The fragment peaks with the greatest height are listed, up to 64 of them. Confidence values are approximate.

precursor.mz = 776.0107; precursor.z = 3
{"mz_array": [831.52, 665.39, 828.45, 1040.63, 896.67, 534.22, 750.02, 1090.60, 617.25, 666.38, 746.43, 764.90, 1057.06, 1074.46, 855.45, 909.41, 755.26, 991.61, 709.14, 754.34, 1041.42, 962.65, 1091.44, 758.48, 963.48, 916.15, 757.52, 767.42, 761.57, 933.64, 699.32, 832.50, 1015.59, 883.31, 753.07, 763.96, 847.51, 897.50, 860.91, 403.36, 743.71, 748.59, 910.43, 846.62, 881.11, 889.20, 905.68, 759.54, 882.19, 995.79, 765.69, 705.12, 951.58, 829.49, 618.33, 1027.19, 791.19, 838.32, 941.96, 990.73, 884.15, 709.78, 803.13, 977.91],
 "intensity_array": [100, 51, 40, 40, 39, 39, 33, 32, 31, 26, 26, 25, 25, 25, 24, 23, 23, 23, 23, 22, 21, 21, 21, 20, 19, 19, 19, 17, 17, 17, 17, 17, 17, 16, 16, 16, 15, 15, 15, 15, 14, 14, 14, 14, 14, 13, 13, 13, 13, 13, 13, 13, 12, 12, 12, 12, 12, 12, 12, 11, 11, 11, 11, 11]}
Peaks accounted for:
ion	m/z
y(3)	403.36
y(4)	534.22
y(5)	665.39
y(6)	828.45
y(12)^2	791.19
y(13)^2	855.45
y(15)^2	933.64
y(17)^2	1040.63
b(6)	617.25
b(7)	746.43
b(8)	909.41
b(13)^2	750.02
b(14)^2	831.52
b(16)^2	962.65
b(6) iso1	618.33
y(5) iso1	666.38
y(6) iso1	829.49
b(8) iso1	910.43
Peptide call: FVVDGVEYSC(pam)AEQYMMQQK (0.60) / none of these (0.40)
Observed mass: 2325.010 Da

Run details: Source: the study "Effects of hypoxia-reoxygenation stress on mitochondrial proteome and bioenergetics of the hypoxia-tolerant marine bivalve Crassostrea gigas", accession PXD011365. Source organism: Magallana gigas. Sample details: material: gill mitochondria; extract: phosphoprotein-enriched mitochondrial proteins. The sample was digested using trypsin. Low-resolution MS/MS; allow 0.5 m/z on fragment masses.